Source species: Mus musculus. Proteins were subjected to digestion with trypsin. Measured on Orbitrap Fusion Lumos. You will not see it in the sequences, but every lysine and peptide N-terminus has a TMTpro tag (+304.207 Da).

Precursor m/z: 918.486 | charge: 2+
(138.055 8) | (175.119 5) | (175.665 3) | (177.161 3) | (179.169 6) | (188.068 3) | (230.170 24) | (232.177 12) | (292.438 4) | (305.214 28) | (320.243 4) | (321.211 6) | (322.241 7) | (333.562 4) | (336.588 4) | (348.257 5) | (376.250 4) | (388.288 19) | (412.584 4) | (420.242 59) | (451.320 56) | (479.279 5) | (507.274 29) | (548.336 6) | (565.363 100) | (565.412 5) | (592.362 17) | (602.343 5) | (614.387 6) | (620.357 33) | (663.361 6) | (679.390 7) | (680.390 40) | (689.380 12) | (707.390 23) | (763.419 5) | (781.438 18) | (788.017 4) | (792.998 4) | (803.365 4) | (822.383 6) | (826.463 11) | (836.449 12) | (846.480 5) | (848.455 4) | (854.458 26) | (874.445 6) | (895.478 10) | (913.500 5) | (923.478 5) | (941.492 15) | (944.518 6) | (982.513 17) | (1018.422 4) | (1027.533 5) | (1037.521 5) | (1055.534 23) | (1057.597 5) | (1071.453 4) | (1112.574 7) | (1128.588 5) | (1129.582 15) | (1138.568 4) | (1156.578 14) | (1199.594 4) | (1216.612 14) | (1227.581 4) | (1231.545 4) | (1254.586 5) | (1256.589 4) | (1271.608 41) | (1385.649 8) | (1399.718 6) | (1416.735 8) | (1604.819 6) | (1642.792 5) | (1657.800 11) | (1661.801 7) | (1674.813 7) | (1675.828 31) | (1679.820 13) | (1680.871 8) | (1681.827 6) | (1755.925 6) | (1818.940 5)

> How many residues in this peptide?
11 residues long.

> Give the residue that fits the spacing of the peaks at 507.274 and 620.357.
For a gap of 113.083, the match is leucine or isoleucine (L/I), with residue mass 113.084.

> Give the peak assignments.
451.32 y1, 565.36 y2, 680.39 y3, 781.44 y4, 895.48 y5, 982.51 y6, 1129.58 y7, 1216.61 y8, 1416.74 y10, 420.24 b1, 507.27 b2, 620.36 b3, 707.39 b4, 854.46 b5, 941.49 b6, 1055.53 b7, 1156.58 b8, 1271.61 b9, 1385.65 b10, 548.34 y2-NH3, 663.36 y3-NH3, 1199.59 y8-NH3, 602.34 b3-H2O, 689.38 b4-H2O, 836.45 b5-H2O, 923.48 b6-H2O, 1037.52 b7-H2O, 1138.57 b8-H2O, 1254.59 b9-NH3, 479.28 a2, 592.36 a3, 826.46 a5, 913.50 a6, 1027.53 a7, 1128.59 a8, 305.21 whole tag

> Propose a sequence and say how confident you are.
DSLSFSNTN[Deamidated]NK - confident

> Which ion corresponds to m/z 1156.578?
Assignment for m/z 1156.578: b8, i.e. the first 8 residues (DSLSFSNT), charge 1+.

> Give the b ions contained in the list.
b1, b2, b3, b4, b5, b6, b7, b8, b9 and b10.